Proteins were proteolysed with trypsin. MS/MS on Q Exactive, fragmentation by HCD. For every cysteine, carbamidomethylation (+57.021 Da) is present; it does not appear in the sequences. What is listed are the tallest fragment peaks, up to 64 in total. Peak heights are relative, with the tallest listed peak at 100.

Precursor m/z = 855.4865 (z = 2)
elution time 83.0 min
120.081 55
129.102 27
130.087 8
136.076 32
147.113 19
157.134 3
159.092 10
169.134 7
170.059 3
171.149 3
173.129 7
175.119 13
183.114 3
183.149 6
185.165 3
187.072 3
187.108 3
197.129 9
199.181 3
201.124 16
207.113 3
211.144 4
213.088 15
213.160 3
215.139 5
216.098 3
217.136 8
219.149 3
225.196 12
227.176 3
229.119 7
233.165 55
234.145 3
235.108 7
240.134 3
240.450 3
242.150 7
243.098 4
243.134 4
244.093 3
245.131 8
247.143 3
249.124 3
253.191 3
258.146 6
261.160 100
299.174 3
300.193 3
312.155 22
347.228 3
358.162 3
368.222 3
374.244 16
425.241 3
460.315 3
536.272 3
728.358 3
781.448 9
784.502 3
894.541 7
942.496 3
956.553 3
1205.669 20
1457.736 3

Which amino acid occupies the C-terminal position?
Lysine [K].

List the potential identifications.
IFIMPDVLSSFLTVK
Estimated probability: 0.99

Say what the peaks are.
[(147.113, "y1"), (347.228, "y3"), (460.315, "y4"), (781.448, "y7"), (894.541, "y8"), (1205.669, "y11"), (261.160, "b2"), (374.244, "b3"), (129.102, "y1-H2O"), (130.087, "y1-NH3"), (233.165, "a2"), (173.129, "internal LS-CO"), (183.114, "internal LS-H2O"), (185.165, "internal VL-CO"), (197.129, "internal LT-H2O"), (201.124, "internal LS"), (207.113, "internal SF-CO"), (213.088, "internal PD"), (213.160, "internal VL"), (215.139, "internal LT"), (217.136, "internal IM-CO"), (235.108, "internal SF"), (245.131, "internal IM"), (300.193, "internal VLS"), (312.155, "internal PDV"), (425.241, "internal PDVL"), (120.081, "Imm-F")]

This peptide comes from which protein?
DUF4340 domain-containing protein (TDE_2111, Q73KV6), residues 166 to 180.